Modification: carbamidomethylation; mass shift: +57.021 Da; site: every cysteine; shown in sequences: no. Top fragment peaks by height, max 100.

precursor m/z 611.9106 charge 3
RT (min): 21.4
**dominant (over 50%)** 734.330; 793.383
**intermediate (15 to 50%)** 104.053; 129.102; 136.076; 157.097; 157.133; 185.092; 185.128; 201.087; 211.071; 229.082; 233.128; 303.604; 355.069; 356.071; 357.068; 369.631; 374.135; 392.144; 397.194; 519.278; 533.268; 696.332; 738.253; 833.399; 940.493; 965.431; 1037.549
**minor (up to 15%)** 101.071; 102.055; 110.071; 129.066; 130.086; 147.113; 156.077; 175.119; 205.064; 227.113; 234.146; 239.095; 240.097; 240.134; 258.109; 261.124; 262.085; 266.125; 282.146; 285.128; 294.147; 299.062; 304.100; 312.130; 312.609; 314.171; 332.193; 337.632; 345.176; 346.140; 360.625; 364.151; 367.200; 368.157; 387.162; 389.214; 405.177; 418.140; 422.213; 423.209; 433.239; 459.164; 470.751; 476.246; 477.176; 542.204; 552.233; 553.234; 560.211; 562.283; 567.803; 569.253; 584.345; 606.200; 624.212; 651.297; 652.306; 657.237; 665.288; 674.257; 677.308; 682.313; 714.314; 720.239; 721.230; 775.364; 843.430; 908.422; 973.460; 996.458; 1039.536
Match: M(+15.99)GGGGTM(+15.99)NMGDPYGSGGQK
Match confidence: 99%
Molecular formula: C71H112N22O29S3; Theoretical neutral mass: 1832.7128 Da; Error: -1.5 ppm; Share of listed intensity explained: 38%; Bond coverage: 13 of 18; Protein: Splicing factor, proline- and glutamine-rich (Sfpq, Q8VIJ6); Location: 604-622; Organism: Mus musculus; Residues the ladder does not order: M1-G2, G4-T6, G10-D11, G17-Q18
Labelled peaks: 101.071 -> imm(Q), 104.053 -> imm(M), 129.102 -> y1-H2O, 130.086 -> y1-NH3, 136.076 -> imm(Y), 147.113 -> y1, 205.064 -> b2, 262.085 -> b3, 312.130 -> b5-CH4SO, 332.193 -> y3, 389.214 -> y4, 397.194 -> y8++, 405.177 -> int. PYGS, 418.140 -> int. NMGD, 459.164 -> b6-H2O, 476.246 -> y5, 477.176 -> b6, 533.268 -> y6, 560.211 -> b7-CH4SO, 606.200 -> b7-H2O, 624.212 -> b7, 674.257 -> b8-CH4SO, 696.332 -> y7, 720.239 -> b8-H2O, 721.230 -> b8-NH3, 738.253 -> b8, 793.383 -> y8, 965.431 -> y10
Probable co-eluting peptide: HQGVM(+15.99)VGMGQKDCYVGDEAQSK [z=4] - 234.146 -> y2, 266.125 -> b2, 422.213 -> b4, 433.239 -> y4, 562.283 -> y5, 569.253 -> b5, 677.308 -> y6, 734.330 -> y7, 833.399 -> y8, 996.458 -> y9

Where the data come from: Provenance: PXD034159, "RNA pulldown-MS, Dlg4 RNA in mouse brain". Taxon: Mus musculus. Sample details: material: brain lysate; extract: RNA pulldown eluate (biotin elution). Enzyme used for proteolysis: trypsin. These spectra were measured on Q Exactive HF.